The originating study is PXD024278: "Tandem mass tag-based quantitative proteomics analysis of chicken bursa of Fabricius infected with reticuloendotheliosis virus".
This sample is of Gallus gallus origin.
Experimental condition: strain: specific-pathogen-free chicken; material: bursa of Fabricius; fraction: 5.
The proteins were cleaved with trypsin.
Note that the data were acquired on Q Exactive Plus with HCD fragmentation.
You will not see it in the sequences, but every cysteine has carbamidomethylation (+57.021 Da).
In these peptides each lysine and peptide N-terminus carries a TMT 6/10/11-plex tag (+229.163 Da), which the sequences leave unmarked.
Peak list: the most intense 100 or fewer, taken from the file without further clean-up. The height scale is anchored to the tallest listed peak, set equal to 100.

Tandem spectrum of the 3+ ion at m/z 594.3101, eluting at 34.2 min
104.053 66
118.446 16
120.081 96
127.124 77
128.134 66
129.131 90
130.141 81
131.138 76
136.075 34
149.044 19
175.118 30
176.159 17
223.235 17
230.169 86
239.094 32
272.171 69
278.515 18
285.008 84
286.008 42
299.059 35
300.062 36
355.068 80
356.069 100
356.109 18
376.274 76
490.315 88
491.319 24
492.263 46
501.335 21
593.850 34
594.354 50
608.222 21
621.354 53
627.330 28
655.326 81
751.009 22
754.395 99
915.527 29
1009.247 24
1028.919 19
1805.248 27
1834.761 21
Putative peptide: FDYVMQFMNK - 0.99
Mods: only the fixed ones | Chemical formula: C77[13C]8H127N15[15N]2O20S2 | Monoisotopic mass: 1779.9094 Da | Precursor error: -0.5 ppm | Share of listed intensity explained: 57% | Bond coverage: 6 of 9 | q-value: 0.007 | Stretches of unproven order: F1-D2, M5-F7
Peak labels: y1 (376.274), y2 (490.315), y3 (621.354), b2 (492.263), b3 (655.326), b4 (754.395), a3 (627.330), immonium M (104.053), immonium F (120.081), immonium Y (136.075), whole tag (230.169), reporter ion (127.124), reporter ion (128.134), reporter ion (129.131), reporter ion (130.141), reporter ion (131.138), y2 13C (491.319)